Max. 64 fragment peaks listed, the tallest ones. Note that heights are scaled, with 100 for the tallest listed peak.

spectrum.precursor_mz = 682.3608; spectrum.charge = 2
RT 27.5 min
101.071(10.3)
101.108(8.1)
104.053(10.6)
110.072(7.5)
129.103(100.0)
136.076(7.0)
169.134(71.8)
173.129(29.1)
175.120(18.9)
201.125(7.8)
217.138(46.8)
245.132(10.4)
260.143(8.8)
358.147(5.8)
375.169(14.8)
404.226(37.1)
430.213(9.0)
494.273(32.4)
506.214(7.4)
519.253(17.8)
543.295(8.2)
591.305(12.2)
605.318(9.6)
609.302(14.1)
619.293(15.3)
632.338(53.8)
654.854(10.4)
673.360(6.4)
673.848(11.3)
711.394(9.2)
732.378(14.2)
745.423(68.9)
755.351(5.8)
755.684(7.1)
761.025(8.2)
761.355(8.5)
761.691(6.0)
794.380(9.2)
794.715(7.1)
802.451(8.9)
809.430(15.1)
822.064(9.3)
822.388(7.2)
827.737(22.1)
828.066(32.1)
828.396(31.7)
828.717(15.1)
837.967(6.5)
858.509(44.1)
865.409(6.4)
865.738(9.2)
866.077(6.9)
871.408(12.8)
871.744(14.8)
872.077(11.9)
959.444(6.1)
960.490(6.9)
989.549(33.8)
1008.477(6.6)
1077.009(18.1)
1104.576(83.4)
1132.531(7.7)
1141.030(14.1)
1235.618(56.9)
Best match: no reliable match
Precursor neutral mass: 1362.707 Da

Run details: The sample material stems from Desulfofundulus sp. TPOSR. Recorded for this sample: strain: TPOSR (DSM 110707); genome: GCF_011393055.1; material: cells; treatment: lactate (20 mM) as electron donor; time: mid-exponential phase. Cleaved with trypsin. Data were collected with HCD fragmentation on Orbitrap Exploris 480.